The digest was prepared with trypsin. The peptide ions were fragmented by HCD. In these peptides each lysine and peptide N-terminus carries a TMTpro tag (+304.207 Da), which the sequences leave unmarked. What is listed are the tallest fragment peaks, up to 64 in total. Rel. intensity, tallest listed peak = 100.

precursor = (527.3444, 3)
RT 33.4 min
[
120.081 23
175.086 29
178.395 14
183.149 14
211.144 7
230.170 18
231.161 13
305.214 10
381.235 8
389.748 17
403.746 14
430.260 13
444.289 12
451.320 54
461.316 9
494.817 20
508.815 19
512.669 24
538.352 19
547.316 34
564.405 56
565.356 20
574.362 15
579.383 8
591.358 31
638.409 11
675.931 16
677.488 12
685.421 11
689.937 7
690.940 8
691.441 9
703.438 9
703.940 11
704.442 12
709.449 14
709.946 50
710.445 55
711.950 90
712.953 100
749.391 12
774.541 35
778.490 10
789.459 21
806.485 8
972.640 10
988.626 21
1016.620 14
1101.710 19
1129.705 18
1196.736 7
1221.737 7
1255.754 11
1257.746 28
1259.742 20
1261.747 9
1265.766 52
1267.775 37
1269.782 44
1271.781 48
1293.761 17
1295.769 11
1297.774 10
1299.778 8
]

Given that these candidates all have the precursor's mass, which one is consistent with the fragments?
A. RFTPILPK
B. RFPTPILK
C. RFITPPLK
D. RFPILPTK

It's B: RFPTPILK. Matched b and y fragment ions: 9 for A, 13 for B, 9 for C and 6 for D.

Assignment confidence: very high
Peak identities:
451.320,y1
564.405,y2
677.488,y3
774.541,y4
972.640,y6
461.316,b1
231.161,b1^2
806.485,b4
403.746,b4^2
1016.620,b6
508.815,b6^2
1129.705,b7
565.356,b7^2
591.358,b2-NH3
789.459,b4-NH3
778.490,a4
988.626,a6
1101.710,a7
120.081,imm. F
305.214,cleaved tag